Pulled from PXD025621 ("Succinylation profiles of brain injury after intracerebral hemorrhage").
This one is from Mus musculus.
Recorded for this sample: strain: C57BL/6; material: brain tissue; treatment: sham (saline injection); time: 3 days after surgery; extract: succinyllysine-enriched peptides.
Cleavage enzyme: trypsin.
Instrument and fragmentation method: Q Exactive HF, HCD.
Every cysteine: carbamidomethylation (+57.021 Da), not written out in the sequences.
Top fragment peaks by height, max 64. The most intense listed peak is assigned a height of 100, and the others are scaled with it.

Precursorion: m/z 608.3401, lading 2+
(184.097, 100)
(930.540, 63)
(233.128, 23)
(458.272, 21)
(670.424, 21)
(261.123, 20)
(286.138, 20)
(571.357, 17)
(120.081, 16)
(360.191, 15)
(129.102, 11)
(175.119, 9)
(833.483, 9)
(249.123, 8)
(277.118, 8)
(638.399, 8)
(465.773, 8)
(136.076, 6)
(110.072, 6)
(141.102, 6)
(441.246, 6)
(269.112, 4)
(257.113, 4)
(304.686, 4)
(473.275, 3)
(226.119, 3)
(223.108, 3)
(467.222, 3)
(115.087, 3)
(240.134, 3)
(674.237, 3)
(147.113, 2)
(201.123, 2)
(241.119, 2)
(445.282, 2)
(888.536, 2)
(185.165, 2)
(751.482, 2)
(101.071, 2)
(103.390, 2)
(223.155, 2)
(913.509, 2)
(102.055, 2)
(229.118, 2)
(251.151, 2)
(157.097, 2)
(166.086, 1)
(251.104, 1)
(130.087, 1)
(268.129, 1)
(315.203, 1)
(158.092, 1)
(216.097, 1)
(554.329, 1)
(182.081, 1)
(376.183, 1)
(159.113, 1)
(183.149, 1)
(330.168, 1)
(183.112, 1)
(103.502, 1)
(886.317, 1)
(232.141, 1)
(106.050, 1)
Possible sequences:
- GK(succ)PYVLPSVR (0.90)
Modified residues: succinylation on K2
Formula: C56H90N14O16
Monoisotopic mass: 1214.6659 Da
Intensity explained: 43%
Backbone bonds with an ion: 6 of 9
Taxon: Mus musculus
Specificity: one end was not made by the enzyme
Matched peaks: {"136.076": "imm. Y", "158.092": "y1-NH3", "175.119": "y1", "268.129": "b2-H2O", "269.112": "b2-NH3", "286.138": "b2", "360.191": "internal-PYV", "441.246": "y4-NH3", "458.272": "y4", "465.773": "y8++", "473.275": "internal-PYVL", "554.329": "y5-NH3", "571.357": "y5", "670.424": "y6", "833.483": "y7", "913.509": "y8-NH3", "930.540": "y8"}